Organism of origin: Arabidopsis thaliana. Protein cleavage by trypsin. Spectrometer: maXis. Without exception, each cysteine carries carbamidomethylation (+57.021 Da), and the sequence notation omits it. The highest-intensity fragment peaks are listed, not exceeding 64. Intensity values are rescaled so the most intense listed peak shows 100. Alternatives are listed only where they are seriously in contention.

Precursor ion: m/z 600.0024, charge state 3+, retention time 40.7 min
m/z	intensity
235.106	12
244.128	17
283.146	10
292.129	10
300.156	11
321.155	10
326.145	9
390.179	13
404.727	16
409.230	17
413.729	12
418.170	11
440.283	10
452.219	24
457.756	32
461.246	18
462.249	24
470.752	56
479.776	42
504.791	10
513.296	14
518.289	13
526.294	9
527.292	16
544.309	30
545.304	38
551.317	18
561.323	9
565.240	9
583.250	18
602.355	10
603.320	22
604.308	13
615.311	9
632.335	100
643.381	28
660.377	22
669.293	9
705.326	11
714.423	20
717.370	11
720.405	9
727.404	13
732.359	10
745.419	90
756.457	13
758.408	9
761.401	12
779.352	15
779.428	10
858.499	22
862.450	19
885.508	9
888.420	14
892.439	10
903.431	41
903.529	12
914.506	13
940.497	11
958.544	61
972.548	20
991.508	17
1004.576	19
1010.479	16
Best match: ELVHPIHNLLSGELAR 90%
Modifications: none; Chemical formula: C80H132N24O23; Mass error: -2.4 ppm; Explained intensity: 37%; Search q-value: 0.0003; Measured neutral mass: 1796.985 Da; Order taken from the database: E1-H4, P5-H7, G12-R16
Annotated peaks:
235.106	12	n/a
244.128	17	n/a
283.146	10	n/a
292.129	10	n/a
300.156	11	int(GEL)
321.155	10	n/a
326.145	9	n/a
390.179	13	n/a
404.727	16	b7-H2O++
409.230	17	n/a
413.729	12	b7++
418.170	11	n/a
440.283	10	n/a
452.219	24	n/a
457.756	32	n/a
461.246	18	b4-H2O+
462.249	24	n/a
470.752	56	b8++
479.776	42	n/a
504.791	10	n/a
513.296	14	n/a
518.289	13	b9-H2O++
526.294	9	n/a
527.292	16	b9++
544.309	30	n/a
545.304	38	y5+
551.317	18	n/a
561.323	9	n/a
565.240	9	n/a
583.250	18	n/a
602.355	10	n/a
603.320	22	n/a
604.308	13	n/a
615.311	9	y6-NH3+
632.335	100	y6+
643.381	28	n/a
660.377	22	y12++
669.293	9	n/a
705.326	11	n/a
714.423	20	n/a
717.370	11	n/a
720.405	9	n/a
727.404	13	y7-H2O+
732.359	10	n/a
745.419	90	y7+
756.457	13	n/a
758.408	9	n/a
761.401	12	n/a
779.352	15	n/a
779.428	10	n/a
858.499	22	y8+
862.450	19	n/a
885.508	9	n/a
888.420	14	n/a
892.439	10	n/a
903.431	41	n/a
903.529	12	n/a
914.506	13	n/a
940.497	11	b8+
958.544	61	n/a
972.548	20	y9+
991.508	17	n/a
1004.576	19	n/a
1010.479	16	n/a